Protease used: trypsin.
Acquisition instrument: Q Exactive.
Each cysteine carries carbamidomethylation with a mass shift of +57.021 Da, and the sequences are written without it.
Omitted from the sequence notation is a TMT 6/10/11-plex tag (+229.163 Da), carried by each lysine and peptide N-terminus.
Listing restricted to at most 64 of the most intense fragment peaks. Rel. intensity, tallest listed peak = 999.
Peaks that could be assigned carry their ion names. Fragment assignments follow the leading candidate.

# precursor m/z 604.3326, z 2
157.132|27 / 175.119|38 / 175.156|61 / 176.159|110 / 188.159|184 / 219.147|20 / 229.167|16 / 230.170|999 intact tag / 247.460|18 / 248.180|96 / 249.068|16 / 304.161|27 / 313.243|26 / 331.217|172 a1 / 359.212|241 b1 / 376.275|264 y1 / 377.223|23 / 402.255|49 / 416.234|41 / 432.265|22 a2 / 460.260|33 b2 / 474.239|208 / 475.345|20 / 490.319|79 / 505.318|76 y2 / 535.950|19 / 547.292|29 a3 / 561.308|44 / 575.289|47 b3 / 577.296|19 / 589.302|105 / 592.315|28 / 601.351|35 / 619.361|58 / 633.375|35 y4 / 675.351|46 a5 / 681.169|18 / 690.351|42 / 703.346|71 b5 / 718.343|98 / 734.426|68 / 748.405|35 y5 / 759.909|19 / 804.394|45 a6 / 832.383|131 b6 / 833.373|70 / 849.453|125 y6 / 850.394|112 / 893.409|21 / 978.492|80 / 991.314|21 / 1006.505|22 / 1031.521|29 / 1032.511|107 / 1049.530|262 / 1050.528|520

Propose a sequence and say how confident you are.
{"ETDGAQ[Deamidated]K": "95%"}